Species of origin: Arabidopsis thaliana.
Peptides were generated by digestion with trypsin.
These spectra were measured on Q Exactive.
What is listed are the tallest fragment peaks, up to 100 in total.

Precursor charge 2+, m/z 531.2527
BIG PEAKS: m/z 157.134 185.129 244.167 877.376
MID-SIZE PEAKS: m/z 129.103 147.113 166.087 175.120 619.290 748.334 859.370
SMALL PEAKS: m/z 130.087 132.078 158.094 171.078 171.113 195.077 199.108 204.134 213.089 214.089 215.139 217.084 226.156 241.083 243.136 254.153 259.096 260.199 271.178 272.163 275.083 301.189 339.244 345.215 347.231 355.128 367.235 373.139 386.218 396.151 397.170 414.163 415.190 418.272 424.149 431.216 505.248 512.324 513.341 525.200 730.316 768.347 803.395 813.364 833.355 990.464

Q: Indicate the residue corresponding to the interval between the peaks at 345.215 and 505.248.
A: A residue mass of 160.031, that of cysteine (C) with carbamidomethylation, matches the observed gap of 160.033.

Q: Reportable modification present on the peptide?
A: Yes, specifically carbamidomethylation on C6.

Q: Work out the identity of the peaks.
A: 147.113 is y1 +K, 244.167 is y2 +P, 345.215 is y3 +T, 505.248 is y4 +C(+57.02), 619.290 is y5 +N, 748.334 is y6 +E, 877.376 is y7 +E, 990.464 is y8 +L, 185.129 is b2 +AL, 129.103 is y1-18, 130.087 is y1-17, 226.156 is y2-18, 730.316 is y6-18, 859.370 is y7-18, 157.134 is a2, 171.113 is TP-28 internal, 199.108 is TP internal, 215.139 is LE-28 internal, 241.083 is EE-18 internal, 243.136 is LE internal, 259.096 is EE internal, 275.083 is NC(+57.02) internal, 355.128 is EEN-18 internal, 373.139 is EEN internal

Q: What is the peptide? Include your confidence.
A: ALEENC(+57.02)TPK, probability 99%

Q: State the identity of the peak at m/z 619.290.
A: m/z 619.290 is labelled y5, which refers to the last 5 residues (NCTPK), charge 1+.

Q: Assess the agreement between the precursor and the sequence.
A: That is an error of +4.6 ppm, since the calculated m/z is 531.2502.

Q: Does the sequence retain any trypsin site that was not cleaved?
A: Missed cleavages: none.

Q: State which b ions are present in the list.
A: b2.